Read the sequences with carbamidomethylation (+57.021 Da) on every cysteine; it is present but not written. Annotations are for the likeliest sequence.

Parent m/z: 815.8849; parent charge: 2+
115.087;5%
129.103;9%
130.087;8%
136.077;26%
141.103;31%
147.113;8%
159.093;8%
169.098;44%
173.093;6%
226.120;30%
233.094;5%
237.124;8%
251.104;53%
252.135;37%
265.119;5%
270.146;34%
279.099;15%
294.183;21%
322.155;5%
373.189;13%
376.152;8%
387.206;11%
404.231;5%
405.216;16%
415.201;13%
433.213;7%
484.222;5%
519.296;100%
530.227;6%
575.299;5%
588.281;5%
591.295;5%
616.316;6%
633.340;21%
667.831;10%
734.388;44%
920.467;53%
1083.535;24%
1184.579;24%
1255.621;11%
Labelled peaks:
mz,ion
147.113,y1 +K
294.183,y2 +F
519.296,y4 +PQ
633.340,y5 +N
734.388,y6 +T
920.467,y7 +W
1083.535,y8 +Y
1184.579,y9 +T
1255.621,y10 +A
279.099,b2 +N[Deamidated]Y
376.152,b3 +P
129.103,y1-H2O
130.087,y1-NH3
404.231,y3-H2O
405.216,y3-NH3
616.316,y5-NH3
667.831,y11-H2O++
530.227,b5-H2O
251.104,a2
141.103,int PA-CO
169.098,int PA
173.093,int AT
226.120,int PQ
237.124,int TY-CO
252.135,int PAT-H2O
265.119,int TY
270.146,int PAT
373.189,int PQF
433.213,int YPAT
136.077,immonium Y
159.093,immonium W
What it could be:
1) N[Deamidated]YPATYWTNPQFK, probability 0.99
Chemical formula: C78H103N17O22
Monoisotopic mass: 1629.7464 Da
Intensity explained: 92%
Bonds covered: 10 of 12
From protein: Calpain-8 (CAPN8, A6NHC0)
Species: Homo sapiens
Measured neutral mass: 1629.755 Da

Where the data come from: Sample from Homo sapiens. Fragmentation by HCD.